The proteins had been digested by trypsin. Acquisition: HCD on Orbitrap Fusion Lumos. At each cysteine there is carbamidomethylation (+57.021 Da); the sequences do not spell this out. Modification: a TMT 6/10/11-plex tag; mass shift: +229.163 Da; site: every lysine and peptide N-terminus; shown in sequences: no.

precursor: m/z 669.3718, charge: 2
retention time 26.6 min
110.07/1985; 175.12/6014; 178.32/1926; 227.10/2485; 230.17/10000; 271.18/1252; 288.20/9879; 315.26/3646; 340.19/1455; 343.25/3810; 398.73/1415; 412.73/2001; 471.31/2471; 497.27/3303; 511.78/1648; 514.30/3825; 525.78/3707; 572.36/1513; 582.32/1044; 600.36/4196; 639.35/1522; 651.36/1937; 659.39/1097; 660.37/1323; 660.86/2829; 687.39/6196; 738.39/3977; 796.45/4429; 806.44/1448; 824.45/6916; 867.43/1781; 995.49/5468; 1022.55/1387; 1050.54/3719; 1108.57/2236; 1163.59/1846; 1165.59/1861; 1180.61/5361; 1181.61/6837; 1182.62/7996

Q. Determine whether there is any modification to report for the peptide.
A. None to report.

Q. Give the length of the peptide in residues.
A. Number of residues: 9.

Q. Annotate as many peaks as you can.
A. y1+ +R = 175.12, y2+ +L = 288.20, y4+ +PE = 514.30, y5+ +H = 651.36, y6+ +S = 738.39, y7+ +E = 867.43, y8+ +Q = 995.49, b1+ +I = 343.25, b2+ +Q = 471.31, b3+ +E = 600.36, b4+ +S = 687.39, b5+ +H = 824.45, b5++ = 412.73, b7+ +PE = 1050.54, b7++ = 525.78, b8++ +L = 582.32, y2-NH3+ = 271.18, y4-NH3+ = 497.27, b5-H2O+ = 806.44, a1+ = 315.26, a3+ = 572.36, a4+ = 659.39, a5+ = 796.45, a7+ = 1022.55, precursor-H2O++ = 660.37, precursor-NH3++ = 660.86, int PE = 227.10, int PEL = 340.19, imm(H) = 110.07, tag ion = 230.17

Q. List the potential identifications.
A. IQESHPELR
Confidence: 99%

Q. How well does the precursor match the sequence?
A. Taking 669.3724 as the calculated m/z, the error equals -0.9 ppm.

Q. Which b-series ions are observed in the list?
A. b1, b2, b3, b4, b5, b7 and b8.